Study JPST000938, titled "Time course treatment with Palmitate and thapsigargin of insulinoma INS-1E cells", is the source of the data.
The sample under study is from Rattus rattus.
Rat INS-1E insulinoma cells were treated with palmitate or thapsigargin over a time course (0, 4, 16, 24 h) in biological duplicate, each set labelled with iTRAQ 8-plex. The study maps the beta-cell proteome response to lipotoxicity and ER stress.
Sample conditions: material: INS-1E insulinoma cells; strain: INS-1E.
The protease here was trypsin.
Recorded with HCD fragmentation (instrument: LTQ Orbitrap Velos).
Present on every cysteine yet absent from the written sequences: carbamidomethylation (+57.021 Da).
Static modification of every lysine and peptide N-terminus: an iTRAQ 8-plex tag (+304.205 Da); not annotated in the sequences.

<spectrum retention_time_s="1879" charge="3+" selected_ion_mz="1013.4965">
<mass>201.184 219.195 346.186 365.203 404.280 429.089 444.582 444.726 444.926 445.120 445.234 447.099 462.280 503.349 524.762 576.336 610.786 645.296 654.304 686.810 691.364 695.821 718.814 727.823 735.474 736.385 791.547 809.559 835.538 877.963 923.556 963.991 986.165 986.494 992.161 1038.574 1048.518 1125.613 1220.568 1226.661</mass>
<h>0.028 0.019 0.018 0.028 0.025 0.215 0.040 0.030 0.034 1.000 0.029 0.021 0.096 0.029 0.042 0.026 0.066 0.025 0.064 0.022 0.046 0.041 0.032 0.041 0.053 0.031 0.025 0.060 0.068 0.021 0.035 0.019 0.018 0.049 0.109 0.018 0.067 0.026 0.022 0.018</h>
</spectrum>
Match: RDDIEDGDSM(ox)ISSATSDTGSAKR
Estimated probability: 0.99
Formula: C107[13C]14H204N36[15N]2O50S | Mass error: -1.4 ppm | Matched intensity: 29% | Bonds covered: 11 of 22 | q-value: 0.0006 | Measured neutral mass: 3037.468 Da | Order taken from the database: R1-D2, I4-D6, G7-D8, S12-A14, T18-R23
Peak identities: y6 (923.556), y6++ (462.280), y7 (1038.574), y8 (1125.613), y9 (1226.661), y12++ (736.385), b2 (576.336), b3 (691.364), b3++ (346.186), b6 (1048.518), b6++ (524.762), b8 (1220.568), b8++ (610.786), b9++ (654.304), b10++ (727.823), b9-H2O++ (645.296), b10-H2O++ (718.814), prec-CH4SO+++ (992.161)